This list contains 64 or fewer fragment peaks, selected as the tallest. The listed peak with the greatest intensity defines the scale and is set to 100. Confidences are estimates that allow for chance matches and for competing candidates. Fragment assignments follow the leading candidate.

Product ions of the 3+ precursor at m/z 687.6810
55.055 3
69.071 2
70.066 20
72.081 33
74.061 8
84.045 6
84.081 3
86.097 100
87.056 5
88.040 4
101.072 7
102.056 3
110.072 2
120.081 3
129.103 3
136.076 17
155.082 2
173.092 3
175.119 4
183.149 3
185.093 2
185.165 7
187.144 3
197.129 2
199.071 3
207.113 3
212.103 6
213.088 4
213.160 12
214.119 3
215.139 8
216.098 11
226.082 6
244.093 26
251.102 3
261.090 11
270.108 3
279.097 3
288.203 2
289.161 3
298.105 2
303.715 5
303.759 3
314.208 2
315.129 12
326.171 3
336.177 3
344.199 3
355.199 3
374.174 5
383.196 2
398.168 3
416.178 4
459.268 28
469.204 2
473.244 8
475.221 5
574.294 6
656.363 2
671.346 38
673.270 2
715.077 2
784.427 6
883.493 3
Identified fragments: 70.066 = imm. P, 72.081 = imm. V, 74.061 = imm. T, 84.045 = imm. E-H2O, 86.097 = imm. L/I, 87.056 = a1, 88.040 = imm. D, 101.072 = imm. Q, 102.056 = imm. E, 136.076 = imm. Y, 155.082 = AT-H2O internal, 173.092 = AT internal, 175.119 = y1, 185.093 = PD-CO internal, 185.165 = LV-CO internal, 187.144 = TL-CO internal, 197.129 = TL-H2O internal, 213.088 = PD internal, 213.160 = LV internal, 215.139 = TL internal, 216.098 = a2, 226.082 = b2-H2O, 244.093 = b2, 270.108 = PDG internal, 289.161 = y3, 298.105 = b3-NH3, 314.208 = TLV internal, 315.129 = b3, 326.171 = IPD internal, 336.177 = y7 2+, 398.168 = b4-H2O, 416.178 = b4, 459.268 = y5, 469.204 = b5-H2O, 574.294 = y6, 671.346 = y7, 784.427 = y8, 883.493 = y9
Leading candidate: NEATAEGYQTLVIPDGIGGR - 0.99
Modifications: none | Theoretical neutral mass: 2060.0174 Da | Intensity explained: 82% | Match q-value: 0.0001 | Source protein: Glucose-6-phosphate isomerase (pgi, A0ABM9N0D9) | Protein positions: 186-205 | Observed mass: 2060.021 Da | Residues the ladder does not order: N1-E2, A5-L11, G16-I17

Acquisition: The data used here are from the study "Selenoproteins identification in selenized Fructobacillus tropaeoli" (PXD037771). This one is from Fructobacillus tropaeoli. Recorded for this sample: strain: CRL 2034; material: cell-free extract; medium: MRSf; time: 24 h growth; extract: size-exclusion chromatography selenium peak fraction, trypsin digest. Digestion was done with trypsin. Mass spectrometer: Q Exactive HF. Fragmentation method: HCD.